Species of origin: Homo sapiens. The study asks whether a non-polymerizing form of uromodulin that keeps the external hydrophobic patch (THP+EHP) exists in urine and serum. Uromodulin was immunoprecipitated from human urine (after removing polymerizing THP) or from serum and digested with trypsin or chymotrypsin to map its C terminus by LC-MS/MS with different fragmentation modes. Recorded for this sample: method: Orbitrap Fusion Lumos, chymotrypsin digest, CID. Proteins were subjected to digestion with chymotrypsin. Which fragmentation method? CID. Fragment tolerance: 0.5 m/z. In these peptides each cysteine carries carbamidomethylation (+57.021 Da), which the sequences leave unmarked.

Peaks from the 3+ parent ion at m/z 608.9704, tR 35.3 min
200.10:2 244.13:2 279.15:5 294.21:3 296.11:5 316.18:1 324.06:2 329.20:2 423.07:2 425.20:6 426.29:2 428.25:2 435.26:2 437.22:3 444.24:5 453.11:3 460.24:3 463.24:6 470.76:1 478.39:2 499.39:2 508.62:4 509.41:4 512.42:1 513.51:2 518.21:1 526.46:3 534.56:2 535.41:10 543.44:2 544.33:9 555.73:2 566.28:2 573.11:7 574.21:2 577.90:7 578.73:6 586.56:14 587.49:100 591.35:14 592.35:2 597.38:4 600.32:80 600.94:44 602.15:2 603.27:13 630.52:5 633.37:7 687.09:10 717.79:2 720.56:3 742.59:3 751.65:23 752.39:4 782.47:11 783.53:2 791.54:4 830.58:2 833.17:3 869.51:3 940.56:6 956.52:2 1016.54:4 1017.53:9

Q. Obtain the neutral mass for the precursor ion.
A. Result 1823.889 Da; calc: (m/z − 1.00728) × 3.

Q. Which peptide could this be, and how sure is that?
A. CYELDEKAVRPGYPK [0.99]

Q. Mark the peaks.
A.
244.13  y2
296.11  a2
425.20  a3
444.24  y8²⁺
453.11  b3
544.33  y5-NH3
573.11  y10²⁺
603.27  precursor-H2O³⁺
630.52  y11²⁺
687.09  y12²⁺
751.65  y13²⁺
782.47  b13-H2O²⁺
791.54  b13²⁺
833.17  y14²⁺

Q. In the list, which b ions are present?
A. b3 and b13.